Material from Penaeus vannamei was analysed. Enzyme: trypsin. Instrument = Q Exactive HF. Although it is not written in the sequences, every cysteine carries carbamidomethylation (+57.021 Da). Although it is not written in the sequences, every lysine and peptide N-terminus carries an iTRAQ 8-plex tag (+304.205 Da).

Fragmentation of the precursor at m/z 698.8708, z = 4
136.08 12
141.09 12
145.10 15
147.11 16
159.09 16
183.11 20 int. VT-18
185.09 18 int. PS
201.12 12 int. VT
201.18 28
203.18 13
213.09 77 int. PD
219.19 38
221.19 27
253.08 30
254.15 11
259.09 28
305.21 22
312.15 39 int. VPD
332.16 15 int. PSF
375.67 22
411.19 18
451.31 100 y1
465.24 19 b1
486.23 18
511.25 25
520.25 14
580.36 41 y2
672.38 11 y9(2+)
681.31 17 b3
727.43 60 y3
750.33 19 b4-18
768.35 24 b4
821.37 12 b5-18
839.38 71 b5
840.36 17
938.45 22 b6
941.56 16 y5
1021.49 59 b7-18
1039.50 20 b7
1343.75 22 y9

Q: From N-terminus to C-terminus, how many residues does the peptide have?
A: Number of residues: 20.

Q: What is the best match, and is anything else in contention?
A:
1. CSESAVTVPDVPSFATLFEK, probability 99%

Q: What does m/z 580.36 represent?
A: The ion observed at m/z 580.36 is y2. It represents the last 2 residues (EK), charge 1+.